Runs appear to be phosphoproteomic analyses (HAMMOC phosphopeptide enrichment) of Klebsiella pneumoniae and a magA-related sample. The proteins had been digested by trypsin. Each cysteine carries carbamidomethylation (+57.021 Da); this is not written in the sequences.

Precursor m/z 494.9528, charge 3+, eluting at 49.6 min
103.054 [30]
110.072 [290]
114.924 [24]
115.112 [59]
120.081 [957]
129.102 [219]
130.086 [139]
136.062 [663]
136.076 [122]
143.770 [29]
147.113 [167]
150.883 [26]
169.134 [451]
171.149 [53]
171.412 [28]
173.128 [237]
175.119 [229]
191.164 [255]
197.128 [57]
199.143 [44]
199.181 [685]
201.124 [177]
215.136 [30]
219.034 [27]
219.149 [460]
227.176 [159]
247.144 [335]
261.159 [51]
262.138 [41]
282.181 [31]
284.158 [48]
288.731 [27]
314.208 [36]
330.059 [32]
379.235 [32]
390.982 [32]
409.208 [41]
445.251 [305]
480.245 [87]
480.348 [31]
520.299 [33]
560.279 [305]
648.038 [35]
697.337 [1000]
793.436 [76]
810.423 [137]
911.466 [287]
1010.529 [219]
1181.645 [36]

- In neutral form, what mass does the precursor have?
  Subtract 1.00728 from the m/z and multiply the result by 3: 1481.837 Da.

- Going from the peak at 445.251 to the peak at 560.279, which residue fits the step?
  The match is aspartate (D): gap 115.028, residue mass 115.027.

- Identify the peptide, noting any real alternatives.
  IIFVVTIHDAQAR (confidence 99%)

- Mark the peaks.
  y1 175.119, y4 445.251, y5 560.279, y6 697.337, y7 810.423, y8 911.466, y9 1010.529, b2 227.176, a2 199.181, int. VV-CO 171.149, int. VT-CO 173.128, int. TI-H2O 197.128, int. VV 199.143, int. VT 201.124, int. TI 215.136, int. FV-CO 219.149, int. FV 247.144, int. IF 261.159, int. VTI 314.208, immonium H 110.072, immonium F 120.081

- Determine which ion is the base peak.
  The signal at m/z 697.337 corresponds to y6, namely the last 6 residues (HDAQAR), charge 1+.

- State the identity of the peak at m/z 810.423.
  For m/z 810.423, the assignment is y7: the last 7 residues (IHDAQAR), charge 1+.

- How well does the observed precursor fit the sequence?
  Using the theoretical m/z of 494.9524, one obtains an error of +0.8 ppm.